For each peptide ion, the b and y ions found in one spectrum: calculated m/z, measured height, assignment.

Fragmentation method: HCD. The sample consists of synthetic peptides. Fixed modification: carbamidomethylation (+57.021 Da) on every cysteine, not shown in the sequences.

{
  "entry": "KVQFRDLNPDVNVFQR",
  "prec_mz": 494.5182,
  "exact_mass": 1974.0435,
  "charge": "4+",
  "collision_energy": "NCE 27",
  "data": [[175.119, 7, "y1"], [225.627, 6, "y3++"], [275.161, 4, "y4++"], [303.178, 24, "y2"], [332.182, 1, "y5++"], [334.522, 1, "b8+++"], [381.716, 2, "y6++"], [405.216, 3, "b10+++"], [444.259, 3, "b7++"], [450.246, 74, "y3"], [476.253, 1, "b12+++"], [487.756, 2, "y8++"], [501.280, 59, "b8++"], [509.276, 1, "b13+++"], [549.314, 23, "y4"], [549.806, 3, "b9++"], [607.320, 100, "b10++"], [656.854, 33, "b11++"], [663.357, 31, "y5"], [713.875, 46, "b12++"], [762.426, 5, "y6"], [763.410, 6, "b13++"], [1001.553, 3, "b8"]]
}

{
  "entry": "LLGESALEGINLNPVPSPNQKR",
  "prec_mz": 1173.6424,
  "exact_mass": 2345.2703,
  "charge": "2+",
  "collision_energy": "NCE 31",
  "data": [[175.119, 15, "y1"], [227.175, 6, "b2"], [284.197, 3, "b3"], [303.214, 3, "y2"], [413.239, 3, "b4"], [431.272, 2, "y3"], [571.309, 15, "b6"], [625.354, 1, "y11++"], [642.368, 17, "y5"], [684.393, 6, "b7"], [729.400, 5, "y6"], [813.435, 6, "b8"], [826.453, 100, "y7"], [831.950, 2, "y15++"], [870.457, 10, "b9"], [888.492, 2, "y16++"], [925.521, 5, "y8"], [967.526, 6, "y18++"], [983.541, 7, "b10"], [1022.574, 64, "y9"], [1060.558, 5, "y20++"], [1097.584, 5, "b11"], [1117.100, 3, "y21++"], [1136.617, 28, "y10"], [1210.668, 8, "b12"], [1249.701, 10, "y11"], [1324.711, 5, "b13"], [1363.744, 26, "y12"], [1476.828, 5, "y13"], [1520.832, 2, "b15"], [1533.850, 20, "y14"], [1662.892, 13, "y15"], [1775.976, 5, "y16"], [1847.013, 3, "y17"]]
}

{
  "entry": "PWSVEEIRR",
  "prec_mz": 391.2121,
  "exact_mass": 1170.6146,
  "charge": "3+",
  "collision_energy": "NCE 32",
  "data": [[175.119, 23, "y1"], [222.656, 16, "y3++"], [284.139, 8, "b2"], [287.177, 7, "y4++"], [331.220, 2, "y2"], [351.698, 5, "y5++"], [371.171, 2, "b3"], [401.233, 8, "y6++"], [444.304, 4, "y3"], [444.749, 90, "y7++"], [537.788, 100, "y8++"], [573.347, 2, "y4"], [702.389, 5, "y5"], [801.458, 3, "y6"], [888.490, 5, "y7"]]
}

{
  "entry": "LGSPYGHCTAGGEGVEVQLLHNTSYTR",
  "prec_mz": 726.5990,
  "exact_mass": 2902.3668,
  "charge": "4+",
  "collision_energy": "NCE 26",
  "data": [[171.113, 31, "b2"], [175.119, 11, "y1"], [258.145, 28, "b3"], [439.709, 14, "y7++"], [496.251, 8, "y8++"], [552.793, 8, "y9++"], [616.823, 9, "y10++"], [666.357, 28, "y11++"], [730.878, 100, "y12++"], [741.353, 12, "y6"], [780.412, 25, "y13++"], [796.045, 9, "y22+++"], [808.923, 81, "y14++"], [850.399, 17, "y23+++"], [873.444, 14, "y15++"], [878.411, 20, "y7"], [882.750, 95, "y24+++"], [901.955, 16, "y16++"], [911.761, 20, "y25+++"], [930.466, 72, "y17++"], [965.984, 11, "y18++"], [1096.524, 9, "y20++"], [1104.580, 11, "y9"]]
}

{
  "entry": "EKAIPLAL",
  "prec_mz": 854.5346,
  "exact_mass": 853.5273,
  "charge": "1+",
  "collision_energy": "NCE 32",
  "data": [[203.139, 4, "y2"], [258.145, 24, "b2"], [316.223, 5, "y3"], [329.182, 41, "b3"], [413.276, 100, "y4"], [442.266, 31, "b4"], [526.360, 8, "y5"], [539.319, 4, "b5"], [652.403, 5, "b6"], [723.440, 10, "b7"]]
}

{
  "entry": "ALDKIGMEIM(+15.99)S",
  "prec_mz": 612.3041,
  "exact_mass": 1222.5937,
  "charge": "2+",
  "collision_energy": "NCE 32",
  "data": [[106.050, 4, "y1"], [185.128, 25, "b2"], [253.085, 87, "y2"], [300.155, 9, "b3"], [366.169, 14, "y3"], [428.250, 15, "b4"], [429.723, 9, "b8++"], [486.265, 3, "b9++"], [541.334, 36, "b5"], [598.356, 11, "b6"], [683.274, 2, "y6"], [729.396, 19, "b7"], [796.358, 3, "y7"], [858.439, 100, "b8"], [924.453, 6, "y8"], [971.523, 39, "b9"], [1039.480, 19, "y9"], [1152.564, 1, "y10"]]
}

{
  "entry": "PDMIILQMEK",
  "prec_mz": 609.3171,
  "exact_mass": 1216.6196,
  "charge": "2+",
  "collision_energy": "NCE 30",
  "data": [[147.113, 14, "y1"], [213.087, 100, "b2"], [276.155, 10, "y2"], [344.127, 81, "b3"], [407.196, 22, "y3"], [457.212, 35, "b4"], [535.254, 25, "y4"], [570.296, 14, "b5"], [648.339, 55, "y5"], [683.380, 6, "b6"], [761.423, 85, "y6"], [811.438, 5, "b7"], [874.507, 43, "y7"], [942.479, 2, "b8"], [1005.547, 47, "y8"], [1120.574, 50, "y9"]]
}

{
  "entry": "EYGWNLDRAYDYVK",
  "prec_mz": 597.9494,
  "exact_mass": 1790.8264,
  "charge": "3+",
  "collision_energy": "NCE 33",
  "data": [[147.113, 40, "y1"], [246.181, 14, "y2"], [293.113, 4, "b2"], [350.135, 1, "b3"], [409.245, 21, "y3"], [457.740, 8, "y7++"], [515.254, 14, "y8++"], [524.271, 5, "y4"], [571.796, 26, "y9++"], [628.817, 100, "y10++"], [687.335, 3, "y5"], [721.857, 17, "y11++"], [750.367, 78, "y12++"], [758.372, 3, "y6"], [831.899, 6, "y13++"], [914.473, 2, "y7"], [1029.500, 2, "y8"], [1034.469, 3, "b8"], [1142.584, 1, "y9"], [1256.627, 2, "y10"]]
}

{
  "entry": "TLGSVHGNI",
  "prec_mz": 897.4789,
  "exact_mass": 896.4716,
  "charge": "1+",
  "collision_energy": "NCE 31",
  "data": [[215.139, 8, "b2"], [359.193, 10, "b4"], [440.225, 100, "y4"], [539.294, 13, "y5"], [595.320, 39, "b6"], [652.341, 14, "b7"], [683.347, 19, "y7"], [766.384, 28, "b8"]]
}

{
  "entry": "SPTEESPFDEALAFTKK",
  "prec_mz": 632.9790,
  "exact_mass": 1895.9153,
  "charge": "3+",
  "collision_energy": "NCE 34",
  "data": [[147.113, 20, "y1"], [185.092, 41, "b2"], [275.208, 29, "y2"], [286.140, 10, "b3"], [297.684, 4, "y5++"], [354.226, 8, "y6++"], [376.255, 35, "y3"], [389.745, 7, "y7++"], [415.182, 13, "b4"], [454.266, 3, "y8++"], [511.779, 7, "y9++"], [523.324, 51, "y4"], [544.225, 42, "b5"], [585.314, 4, "y10++"], [594.361, 100, "y5"], [631.257, 60, "b6"], [633.840, 49, "y11++"], [677.356, 24, "y12++"], [707.445, 63, "y6"], [728.310, 7, "b7"], [741.877, 7, "y13++"], [778.482, 42, "y7"], [806.399, 4, "y14++"], [856.923, 9, "y15++"], [875.378, 11, "b8"], [907.525, 22, "y8"], [990.405, 19, "b9"], [1022.552, 35, "y9"], [1119.448, 9, "b10"], [1169.620, 11, "y10"], [1190.485, 7, "b11"], [1266.673, 17, "y11"], [1353.705, 4, "y12"], [1482.747, 2, "y13"]]
}

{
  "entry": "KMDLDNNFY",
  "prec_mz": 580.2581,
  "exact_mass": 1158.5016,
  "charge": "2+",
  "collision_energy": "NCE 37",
  "data": [[182.081, 100, "y1"], [260.143, 11, "b2"], [329.150, 19, "y2"], [375.170, 38, "b3"], [416.187, 4, "b7++"], [488.254, 37, "b4"], [603.281, 52, "b5"], [717.324, 44, "b6"], [831.367, 64, "b7"], [978.435, 5, "b8"]]
}

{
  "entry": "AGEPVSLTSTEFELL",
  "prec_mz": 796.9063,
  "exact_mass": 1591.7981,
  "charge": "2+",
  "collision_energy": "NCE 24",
  "data": [[129.066, 9, "b2"], [132.102, 18, "y1"], [245.186, 77, "y2"], [258.108, 16, "b3"], [355.161, 4, "b4"], [374.229, 5, "y3"], [454.230, 49, "b5"], [521.297, 10, "y4"], [541.262, 20, "b6"], [650.340, 6, "y5"], [654.346, 58, "b7"], [751.387, 7, "y6"], [755.393, 33, "b8"], [838.419, 9, "y7"], [939.467, 26, "y8"], [943.473, 7, "b10"], [1072.516, 27, "b11"], [1139.583, 19, "y10"], [1219.584, 19, "b12"], [1335.704, 9, "y12"], [1348.627, 100, "b13"], [1461.711, 8, "b14"]]
}